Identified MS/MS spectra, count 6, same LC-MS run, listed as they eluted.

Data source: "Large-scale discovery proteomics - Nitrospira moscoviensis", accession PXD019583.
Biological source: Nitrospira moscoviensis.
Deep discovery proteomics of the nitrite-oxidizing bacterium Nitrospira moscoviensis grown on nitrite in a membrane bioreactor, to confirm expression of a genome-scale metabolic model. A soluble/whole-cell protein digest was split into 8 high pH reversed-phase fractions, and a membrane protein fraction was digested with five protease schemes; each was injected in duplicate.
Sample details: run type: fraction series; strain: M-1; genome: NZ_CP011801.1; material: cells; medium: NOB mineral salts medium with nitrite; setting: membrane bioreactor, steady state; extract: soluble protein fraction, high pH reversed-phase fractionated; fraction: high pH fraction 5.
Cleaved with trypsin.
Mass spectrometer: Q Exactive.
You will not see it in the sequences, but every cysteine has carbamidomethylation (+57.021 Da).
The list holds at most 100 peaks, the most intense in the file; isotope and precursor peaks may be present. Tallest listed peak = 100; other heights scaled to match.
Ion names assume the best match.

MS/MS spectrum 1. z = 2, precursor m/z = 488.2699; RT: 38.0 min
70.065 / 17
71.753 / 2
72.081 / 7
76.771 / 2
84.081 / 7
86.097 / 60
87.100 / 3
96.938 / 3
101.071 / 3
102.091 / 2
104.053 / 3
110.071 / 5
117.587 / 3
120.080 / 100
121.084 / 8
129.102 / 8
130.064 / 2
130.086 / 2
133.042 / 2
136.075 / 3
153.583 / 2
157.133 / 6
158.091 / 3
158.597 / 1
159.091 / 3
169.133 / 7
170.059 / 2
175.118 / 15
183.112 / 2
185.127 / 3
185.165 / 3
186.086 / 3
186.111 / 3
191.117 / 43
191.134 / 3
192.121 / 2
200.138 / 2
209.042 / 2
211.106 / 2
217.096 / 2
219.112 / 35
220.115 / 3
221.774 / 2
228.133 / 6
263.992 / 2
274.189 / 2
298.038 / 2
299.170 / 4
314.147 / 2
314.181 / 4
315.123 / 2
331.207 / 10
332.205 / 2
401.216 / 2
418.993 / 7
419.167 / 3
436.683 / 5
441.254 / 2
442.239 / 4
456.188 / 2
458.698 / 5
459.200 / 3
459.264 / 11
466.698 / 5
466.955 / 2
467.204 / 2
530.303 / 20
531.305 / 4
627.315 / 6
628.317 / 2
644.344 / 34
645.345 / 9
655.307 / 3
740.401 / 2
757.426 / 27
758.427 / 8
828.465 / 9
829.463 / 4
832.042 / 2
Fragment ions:
immonium V: 72.081
immonium L/I: 86.097
immonium L/I isotope: 87.100
immonium Q: 101.071
immonium F: 120.080
immonium F isotope: 121.084
int(AL-CO): 157.133
y1-NH3: 158.091
y1: 175.118
int(AL): 185.127
int(NA): 186.086
a2: 191.117
a2 isotope: 192.121
int(LN-CO): 200.138
b2: 219.112
b2 isotope: 220.115
int(LN): 228.133
y2: 274.189
int(ALN): 299.170
int(NAQ): 314.147
b3-H2O: 314.181
y3: 331.207
y4-H2O: 441.254
y4-NH3: 442.239
y4: 459.264
y5: 530.303
y5 isotope: 531.305
y6: 644.344
y6 isotope: 645.345
y7-NH3: 740.401
y7: 757.426
y7 isotope: 758.427
y8: 828.465
y8 isotope: 829.463
Candidates, best first:
  FALNAQGVR	0.99
Molecular formula: C43H70N14O12
Mass error: -4.6 ppm
Precursor neutral mass: 974.525 Da

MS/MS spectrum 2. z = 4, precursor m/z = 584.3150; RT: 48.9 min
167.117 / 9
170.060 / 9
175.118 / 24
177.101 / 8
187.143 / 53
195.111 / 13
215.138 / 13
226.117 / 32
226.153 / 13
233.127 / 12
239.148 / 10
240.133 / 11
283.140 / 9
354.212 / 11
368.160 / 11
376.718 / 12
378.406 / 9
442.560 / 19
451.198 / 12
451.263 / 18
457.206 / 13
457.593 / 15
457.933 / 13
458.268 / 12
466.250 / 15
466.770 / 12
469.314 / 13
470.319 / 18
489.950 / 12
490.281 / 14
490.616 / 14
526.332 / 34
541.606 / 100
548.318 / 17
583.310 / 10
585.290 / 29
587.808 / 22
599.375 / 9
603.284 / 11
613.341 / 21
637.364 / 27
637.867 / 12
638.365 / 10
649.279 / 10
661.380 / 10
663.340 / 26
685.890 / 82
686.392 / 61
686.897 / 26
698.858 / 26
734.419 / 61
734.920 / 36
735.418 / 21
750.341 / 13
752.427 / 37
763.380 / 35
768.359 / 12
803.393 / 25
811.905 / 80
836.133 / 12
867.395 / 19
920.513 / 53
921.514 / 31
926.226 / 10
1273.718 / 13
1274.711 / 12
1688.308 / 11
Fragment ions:
int(PP-CO): 167.117
a2: 187.143
int(PP): 195.111
b2: 215.138
int(PQ): 226.117
int(KP): 226.153
int(PQK): 354.212
int(YGF): 368.160
y7^2+: 376.718
int(PPQK): 451.263
y13^3+: 457.593
y4: 469.314
y14^3+: 489.950
y14^3+ isotope: 490.281
y14^3+ 2nd isotope: 490.616
y5: 526.332
int(PPPQK): 548.318
b6-H2O: 603.284
y12^2+: 637.364
y12^2+ isotope: 637.867
y12^2+ 2nd isotope: 638.365
y13^2+: 685.890
y13^2+ isotope: 686.392
y13^2+ 2nd isotope: 686.897
b13-H2O^2+: 698.858
y14^2+: 734.419
y14^2+ isotope: 734.920
y14^2+ 2nd isotope: 735.418
b7-H2O: 750.341
y7: 752.427
b7: 768.359
y9: 920.513
y9 isotope: 921.514
y12: 1273.718
y12 isotope: 1274.711
Candidates, best first:
  TLADYGFVPPPQKPAPEGPPKK	0.90
Molecular formula: C110H168N26O30
Mass error: -4.7 ppm
Precursor neutral mass: 2333.231 Da

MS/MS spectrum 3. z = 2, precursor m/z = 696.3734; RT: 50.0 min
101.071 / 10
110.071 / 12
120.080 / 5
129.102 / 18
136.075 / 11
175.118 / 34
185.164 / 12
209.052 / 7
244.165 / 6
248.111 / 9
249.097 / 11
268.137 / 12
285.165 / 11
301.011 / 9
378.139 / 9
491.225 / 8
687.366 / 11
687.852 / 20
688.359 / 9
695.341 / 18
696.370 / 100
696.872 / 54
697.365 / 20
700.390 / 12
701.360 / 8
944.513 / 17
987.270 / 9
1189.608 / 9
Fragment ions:
a1: 101.071
immonium F: 120.080
immonium Y: 136.075
y1: 175.118
b2-NH3: 268.137
b2: 285.165
precursor-H2O^2+: 687.366
precursor-NH3^2+: 687.852
precursor-NH3^2+ isotope: 688.359
precursor^2+: 696.370
precursor^2+ isotope: 696.872
y6: 700.390
y8: 944.513
Candidates, best first:
  QRYPFPLVSER	0.90
Molecular formula: C64H98N18O17
Mass error: -2.5 ppm
Precursor neutral mass: 1390.732 Da

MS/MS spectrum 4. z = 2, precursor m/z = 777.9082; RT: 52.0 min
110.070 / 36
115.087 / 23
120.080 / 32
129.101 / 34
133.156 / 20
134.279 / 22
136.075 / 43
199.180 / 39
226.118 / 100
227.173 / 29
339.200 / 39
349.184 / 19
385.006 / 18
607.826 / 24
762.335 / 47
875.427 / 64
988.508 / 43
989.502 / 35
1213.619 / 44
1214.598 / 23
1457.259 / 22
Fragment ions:
immonium H: 110.070
y1-H2O: 129.101
immonium Y: 136.075
a2: 199.180
int(PQ): 226.118
b2: 227.173
int(PQI): 339.200
y6: 762.335
y7: 875.427
y8: 988.508
y10: 1213.619
Candidates, best first:
  ILDPQIIGEEHYK	0.90
Molecular formula: C71H111N17O22
Mass error: -4.6 ppm
Precursor neutral mass: 1553.802 Da

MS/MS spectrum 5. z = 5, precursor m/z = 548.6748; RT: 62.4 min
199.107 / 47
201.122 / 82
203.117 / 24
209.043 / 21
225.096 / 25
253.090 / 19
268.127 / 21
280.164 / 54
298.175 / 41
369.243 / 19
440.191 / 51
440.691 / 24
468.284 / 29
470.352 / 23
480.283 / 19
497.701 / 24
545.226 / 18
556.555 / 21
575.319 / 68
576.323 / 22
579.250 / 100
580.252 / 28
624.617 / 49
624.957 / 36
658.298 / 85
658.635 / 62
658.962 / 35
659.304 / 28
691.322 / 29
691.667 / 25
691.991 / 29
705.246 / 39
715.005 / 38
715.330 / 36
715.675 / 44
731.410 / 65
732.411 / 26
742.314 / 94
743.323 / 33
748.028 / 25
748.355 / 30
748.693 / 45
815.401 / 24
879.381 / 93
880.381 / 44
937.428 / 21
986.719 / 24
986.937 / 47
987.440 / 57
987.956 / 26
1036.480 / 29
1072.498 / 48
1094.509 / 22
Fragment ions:
int(PT): 199.107
b2: 201.122
int(DH-CO): 225.096
int(DH): 253.090
b3-H2O: 280.164
b3: 298.175
y7^2+: 440.191
y7^2+ isotope: 440.691
b5-H2O: 480.283
y8^2+: 497.701
y5: 579.250
y5 isotope: 580.252
y15^3+: 624.617
y15^3+ isotope: 624.957
y16^3+: 658.298
y16^3+ isotope: 658.635
y17^3+: 691.322
y18^3+: 715.005
y6: 742.314
y6 isotope: 743.323
y19^3+: 748.028
y7: 879.381
y7 isotope: 880.381
y16^2+: 986.937
y16^2+ isotope: 987.440
y17^2+: 1036.480
Candidates, best first:
  LSPTVVAVTNLDREHLDHYGSMER	0.90
Molecular formula: C117H187N35O39S
Mass error: -2.5 ppm
Precursor neutral mass: 2738.338 Da

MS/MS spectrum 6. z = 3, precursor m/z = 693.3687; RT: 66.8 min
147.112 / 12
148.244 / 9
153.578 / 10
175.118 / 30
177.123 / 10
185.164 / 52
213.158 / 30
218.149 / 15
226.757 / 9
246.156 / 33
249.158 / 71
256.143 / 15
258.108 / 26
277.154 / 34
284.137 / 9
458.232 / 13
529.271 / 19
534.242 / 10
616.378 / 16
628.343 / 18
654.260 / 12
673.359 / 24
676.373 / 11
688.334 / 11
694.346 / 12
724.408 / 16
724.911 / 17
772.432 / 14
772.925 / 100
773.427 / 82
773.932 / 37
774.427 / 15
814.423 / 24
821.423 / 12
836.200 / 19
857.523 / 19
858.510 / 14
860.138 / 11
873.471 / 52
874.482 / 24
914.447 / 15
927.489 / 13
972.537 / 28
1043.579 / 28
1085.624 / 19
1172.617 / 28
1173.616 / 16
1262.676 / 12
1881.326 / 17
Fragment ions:
y1: 175.118
a2: 249.158
int(DAA): 258.108
b2: 277.154
y5: 616.378
y14^2+: 724.408
y14^2+ isotope: 724.911
y15^2+: 772.925
y15^2+ isotope: 773.427
y15^2+ 2nd isotope: 773.932
y15^2+ 3rd isotope: 774.427
y8: 857.523
y9: 972.537
y10: 1085.624
y12-NH3: 1262.676
Candidates, best first:
  YLEQPPAGHLDAAVTQIVR	0.90
Molecular formula: C93H148N26O28
Mass error: -5.5 ppm
Precursor neutral mass: 2077.084 Da